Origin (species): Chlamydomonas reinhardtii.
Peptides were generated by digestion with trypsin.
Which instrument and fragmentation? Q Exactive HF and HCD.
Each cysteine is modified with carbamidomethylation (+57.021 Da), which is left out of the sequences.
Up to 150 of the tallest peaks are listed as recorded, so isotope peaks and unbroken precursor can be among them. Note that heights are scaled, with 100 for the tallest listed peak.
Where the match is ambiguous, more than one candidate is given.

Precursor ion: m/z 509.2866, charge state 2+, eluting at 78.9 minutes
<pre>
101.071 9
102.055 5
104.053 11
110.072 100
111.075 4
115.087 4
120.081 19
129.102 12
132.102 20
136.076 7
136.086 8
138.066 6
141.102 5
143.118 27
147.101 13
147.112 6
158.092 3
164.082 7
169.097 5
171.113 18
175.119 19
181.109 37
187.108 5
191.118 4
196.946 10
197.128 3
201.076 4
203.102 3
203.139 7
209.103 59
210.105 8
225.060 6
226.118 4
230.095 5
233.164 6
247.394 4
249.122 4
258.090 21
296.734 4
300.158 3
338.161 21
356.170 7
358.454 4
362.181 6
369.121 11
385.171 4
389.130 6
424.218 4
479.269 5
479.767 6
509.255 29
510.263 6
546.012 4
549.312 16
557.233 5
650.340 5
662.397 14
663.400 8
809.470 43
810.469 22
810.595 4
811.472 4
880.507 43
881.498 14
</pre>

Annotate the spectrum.
110.072	Imm-H
111.075	Imm-H M+1
120.081	Imm-F
143.118	internal IG-CO
158.092	y1-NH3
171.113	internal IG
175.119	y1
181.109	a2
209.103	b2
210.105	b2 M+1
338.161	b3-H2O
356.170	b3
362.181	y3-NH3
549.312	y5
662.397	y6
663.400	y6 M+1
809.470	y7
810.469	y7 M+1
811.472	y7 M+2
880.507	y8

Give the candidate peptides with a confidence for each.
HAFIGLGFR
Est. probability: 0.99

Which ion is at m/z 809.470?
You are looking at y7 at m/z 809.470, which corresponds to the last 7 residues (FIGLGFR), charge 1+.

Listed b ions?
b2 and b3.

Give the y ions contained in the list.
y1, y5, y6, y7 and y8.

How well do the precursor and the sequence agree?
Referenced to the computed m/z of 509.2851, the error is +3.0 ppm.